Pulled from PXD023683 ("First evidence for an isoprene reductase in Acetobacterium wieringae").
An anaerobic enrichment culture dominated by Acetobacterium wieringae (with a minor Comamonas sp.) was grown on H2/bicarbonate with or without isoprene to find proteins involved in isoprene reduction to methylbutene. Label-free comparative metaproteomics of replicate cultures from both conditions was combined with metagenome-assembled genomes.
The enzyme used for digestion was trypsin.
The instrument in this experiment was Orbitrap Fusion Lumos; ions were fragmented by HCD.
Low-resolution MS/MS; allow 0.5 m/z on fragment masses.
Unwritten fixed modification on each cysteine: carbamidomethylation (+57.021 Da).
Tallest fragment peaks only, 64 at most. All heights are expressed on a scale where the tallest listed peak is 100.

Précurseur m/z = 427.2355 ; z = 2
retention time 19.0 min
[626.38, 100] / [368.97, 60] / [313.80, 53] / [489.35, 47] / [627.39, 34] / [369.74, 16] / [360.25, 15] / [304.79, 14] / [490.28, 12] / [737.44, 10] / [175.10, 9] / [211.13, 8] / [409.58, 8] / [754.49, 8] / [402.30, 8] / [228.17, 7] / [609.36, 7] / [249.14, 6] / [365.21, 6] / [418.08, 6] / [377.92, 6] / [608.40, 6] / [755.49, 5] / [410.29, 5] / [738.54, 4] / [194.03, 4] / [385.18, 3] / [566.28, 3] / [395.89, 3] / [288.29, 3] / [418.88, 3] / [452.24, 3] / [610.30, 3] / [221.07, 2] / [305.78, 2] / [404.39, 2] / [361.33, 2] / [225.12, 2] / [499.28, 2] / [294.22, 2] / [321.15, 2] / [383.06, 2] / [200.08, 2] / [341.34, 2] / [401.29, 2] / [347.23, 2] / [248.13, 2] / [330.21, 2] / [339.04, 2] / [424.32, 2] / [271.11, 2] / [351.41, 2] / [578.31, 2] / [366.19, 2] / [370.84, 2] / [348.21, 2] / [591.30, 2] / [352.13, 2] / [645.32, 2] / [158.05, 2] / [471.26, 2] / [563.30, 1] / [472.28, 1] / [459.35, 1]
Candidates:
- VQHSNIR [near certain, 99%]
Modifications: none
Formula: C35H60N14O11
Monoisotopic mass: 852.4566 Da
Explained intensity: 77%
Backbone bonds with an ion: 6 of 6
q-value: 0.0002
Precursor neutral mass: 852.456 Da
Fragment annotation: y1 = 175.10, b2-NH3 = 211.13, b2 = 228.17, y2 = 288.29, y5-H2O++ = 304.79, y5++ = 313.80, b3 = 365.21, b3 isotope = 366.19, y6-H2O++ = 368.97, y6++ = 377.92, y3-NH3 = 385.18, y3 = 402.30, b4 = 452.24, y4 = 489.35, y4 isotope = 490.28, b5 = 566.28, y5-H2O = 608.40, y5-NH3 = 609.36, y5-NH3 isotope = 610.30, y5 = 626.38, y5 isotope = 627.39, y6-NH3 = 737.44, y6-NH3 isotope = 738.54, y6 = 754.49